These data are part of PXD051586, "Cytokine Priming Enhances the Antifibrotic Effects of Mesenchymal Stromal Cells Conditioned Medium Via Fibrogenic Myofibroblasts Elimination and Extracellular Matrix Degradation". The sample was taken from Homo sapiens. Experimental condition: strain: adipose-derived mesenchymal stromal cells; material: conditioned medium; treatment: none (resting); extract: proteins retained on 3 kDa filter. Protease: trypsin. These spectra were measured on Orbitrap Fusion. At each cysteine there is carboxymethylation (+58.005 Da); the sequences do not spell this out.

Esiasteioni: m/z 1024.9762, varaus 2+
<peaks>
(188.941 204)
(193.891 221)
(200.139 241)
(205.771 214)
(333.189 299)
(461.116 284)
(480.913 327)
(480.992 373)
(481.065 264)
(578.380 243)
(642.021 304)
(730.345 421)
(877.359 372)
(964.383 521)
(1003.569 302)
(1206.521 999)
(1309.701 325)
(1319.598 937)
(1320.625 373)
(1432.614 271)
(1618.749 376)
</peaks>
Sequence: GLCVDALIELSDENADWK
Certainty: probable, 90%
Modified residues: only the fixed ones
Elemental formula: C88H137N21O33S
Calculated monoisotopic mass: 2047.9408 Da
Mass error: -1.5 ppm
Matched intensity: 50%
Backbone bonds with an ion: 6 of 17
Protein: Follistatin-related protein 1 (FSTL1, Q12841)
Species: Homo sapiens
Measured neutral mass: 2047.938 Da
Stretches of unproven order: G1-V4, D5-L7, E9-L10, D12-D16, W17-K18
Peaks accounted for: 1206.52 [y10] | 1319.60 [y11] | 964.38 [y8] | 730.35 [b7] | 1618.75 [y14] | 877.36 [y7] | 333.19 [y2]